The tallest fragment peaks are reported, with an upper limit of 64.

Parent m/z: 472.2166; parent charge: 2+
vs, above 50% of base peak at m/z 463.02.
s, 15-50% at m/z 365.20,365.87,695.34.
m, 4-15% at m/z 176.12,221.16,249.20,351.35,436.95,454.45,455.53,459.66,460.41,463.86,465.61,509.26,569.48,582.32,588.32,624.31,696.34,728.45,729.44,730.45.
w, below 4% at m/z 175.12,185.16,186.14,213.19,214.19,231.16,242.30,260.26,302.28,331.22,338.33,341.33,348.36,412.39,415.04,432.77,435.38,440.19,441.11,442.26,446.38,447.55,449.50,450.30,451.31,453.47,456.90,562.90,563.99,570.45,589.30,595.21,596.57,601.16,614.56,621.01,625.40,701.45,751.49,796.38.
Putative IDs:
#1 FTADGNYR, secure
Modified residues: none
Formula: C41H58N12O14
Precursor mass error: -1.0 ppm
Bond coverage: 6 of 7
Measured neutral mass: 942.419 Da
Stretches of unproven order: G5-N6
Fragment matches: 175.12 = y1+, 221.16 = a2+, 231.16 = b2-H2O+, 249.20 = b2+, 338.33 = y2+, 463.02 = parent-H2O++, 509.26 = y4+, 588.32 = b6-H2O+, 624.31 = y5+, 625.40 = y5+ isotope, 695.34 = y6+, 696.34 = y6+ isotope, 796.38 = y7+

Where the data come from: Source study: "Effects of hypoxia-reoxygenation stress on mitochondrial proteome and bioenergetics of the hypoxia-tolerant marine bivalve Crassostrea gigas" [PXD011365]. Derived from Magallana gigas. Experimental condition: material: gill mitochondria; extract: phosphoprotein-enriched mitochondrial proteins. The protease used was trypsin. Fragments were measured at unit resolution, so match them within 0.5 m/z.